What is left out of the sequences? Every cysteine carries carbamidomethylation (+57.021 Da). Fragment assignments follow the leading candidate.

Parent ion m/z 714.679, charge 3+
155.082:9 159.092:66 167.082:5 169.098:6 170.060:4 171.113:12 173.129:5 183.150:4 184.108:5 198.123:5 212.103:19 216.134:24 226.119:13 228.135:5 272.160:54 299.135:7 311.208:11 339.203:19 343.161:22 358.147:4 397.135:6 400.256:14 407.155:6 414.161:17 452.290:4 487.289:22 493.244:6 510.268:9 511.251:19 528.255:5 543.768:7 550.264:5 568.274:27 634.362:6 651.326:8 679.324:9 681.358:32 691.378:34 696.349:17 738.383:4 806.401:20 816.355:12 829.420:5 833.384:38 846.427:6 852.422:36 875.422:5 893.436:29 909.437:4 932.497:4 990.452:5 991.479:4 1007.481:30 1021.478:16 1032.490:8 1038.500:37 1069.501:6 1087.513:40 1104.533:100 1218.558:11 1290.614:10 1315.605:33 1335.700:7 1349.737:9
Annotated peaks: y3 +PGV 272.160; y4 +K 400.256; y5 +S 487.289; y6 +F 634.362; y7 +G 691.378; y8 +D 806.401; y9 +S 893.436; y10 +N 1007.481; y11 +P 1104.533; y12 +W 1290.614; b2 +IG 171.113; b3 +G 228.135; b4 +D 343.161; b6 +PA 511.251; b7 +G 568.274; b8 +L 681.358; b9 +G 738.383; b10 +N 852.422; b11 +W 1038.500; y9-H2O 875.422; y10-NH3 990.452; y11-NH3 1087.513; y11-H2O++ 543.768; b6-H2O 493.244; b7-H2O 550.264; b11-NH3 1021.478; internal PG 155.082; internal PA 169.098; internal PN-CO 184.108; internal SK-H2O 198.123; internal PN 212.103; internal SK 216.134; internal PAG 226.119; internal PNS 299.135; internal PAGL 339.203; internal SDGF 407.155; internal PNSD 414.161; internal PAGLGN 510.268; imm W 159.092
Proposed peptides: {"IGGDPAGLGNWPNSDGFSKPGV": "secure, 99%"}
Calculated mass: 2141.0178 Da
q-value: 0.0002
Neutral mass: 2141.015 Da
Order not fixed by the main ion series: I1-G2, P5-A6, P20-V22

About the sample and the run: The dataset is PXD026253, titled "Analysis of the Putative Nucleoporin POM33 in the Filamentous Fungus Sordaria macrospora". The material is from Sordaria macrospora. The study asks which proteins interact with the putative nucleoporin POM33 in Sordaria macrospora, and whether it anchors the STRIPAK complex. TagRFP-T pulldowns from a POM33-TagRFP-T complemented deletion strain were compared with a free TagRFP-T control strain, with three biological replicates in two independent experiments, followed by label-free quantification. Conditions of this sample: material: mycelium; medium: biomalt maize medium (BMM), liquid; time: 3 days growth; extract: anti-TagRFP-T pulldown, in-gel tryptic digest. Proteins were subjected to digestion with trypsin. MS used: Q Exactive HF. These are deconvoluted peaks, so an ion of higher charge, the precursor included, can appear at its 1+ m/z.